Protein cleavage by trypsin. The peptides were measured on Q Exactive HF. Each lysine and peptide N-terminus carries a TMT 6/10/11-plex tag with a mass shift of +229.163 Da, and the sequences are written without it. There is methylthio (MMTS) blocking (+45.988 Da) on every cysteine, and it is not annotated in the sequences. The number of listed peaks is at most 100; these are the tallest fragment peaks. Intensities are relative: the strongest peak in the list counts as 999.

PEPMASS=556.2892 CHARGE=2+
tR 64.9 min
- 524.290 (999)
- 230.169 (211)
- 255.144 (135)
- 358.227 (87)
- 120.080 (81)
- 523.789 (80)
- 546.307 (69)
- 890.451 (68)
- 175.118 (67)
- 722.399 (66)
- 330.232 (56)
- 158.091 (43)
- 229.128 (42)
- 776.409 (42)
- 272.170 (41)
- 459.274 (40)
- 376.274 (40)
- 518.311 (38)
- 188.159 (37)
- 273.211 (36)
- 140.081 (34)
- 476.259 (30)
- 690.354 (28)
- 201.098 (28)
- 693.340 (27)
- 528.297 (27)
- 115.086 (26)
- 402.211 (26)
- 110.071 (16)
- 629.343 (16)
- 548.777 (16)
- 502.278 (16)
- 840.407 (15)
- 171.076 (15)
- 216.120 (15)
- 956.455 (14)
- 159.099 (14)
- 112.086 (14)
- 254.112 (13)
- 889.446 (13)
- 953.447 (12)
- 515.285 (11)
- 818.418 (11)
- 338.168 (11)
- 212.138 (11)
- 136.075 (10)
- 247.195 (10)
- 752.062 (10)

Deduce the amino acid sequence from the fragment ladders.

The uncharged mass of the precursor at m/z 556.2892 (2+) is 1110.564 Da.

b ladder as read from the N-terminus, with a proton (1.007) as the base:
b1 358.227: +357.220 = Q with the terminal +229.16
b2 459.274: +101.047 = T
b3 546.307: +87.033 = S
b4 693.340: +147.033 = M(+15.99)
b5 840.407: +147.067 = F
Difference between MH+ less water and the last b ion: 253.15 = a gap consistent with P + R

These steps get as far as QTSM(ox)F[253.15], leaving the gaps open.

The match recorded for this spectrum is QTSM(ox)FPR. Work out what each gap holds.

Gap 253.15 -> PR (253.154)
Total: 1110.569 Da calculated, 1110.564 Da from the precursor.

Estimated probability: 99%
Ions assigned:
y1: 175.118
y2: 272.170
b1: 358.227
b2: 459.274
b3: 546.307
b4: 693.340
b5: 840.407
y1-NH3: 158.091
y2-NH3: 255.144
y3-NH3: 402.211
y4-CH4SO: 502.278
y6-CH4SO: 690.354
b3-H2O: 528.297
b4-CH4SO: 629.343
b5-CH4SO: 776.409
a1: 330.232
a3: 518.311
parent-CH4SO^2: 524.290
immonium R-NH3: 112.086
immonium F: 120.080
intact tag: 230.169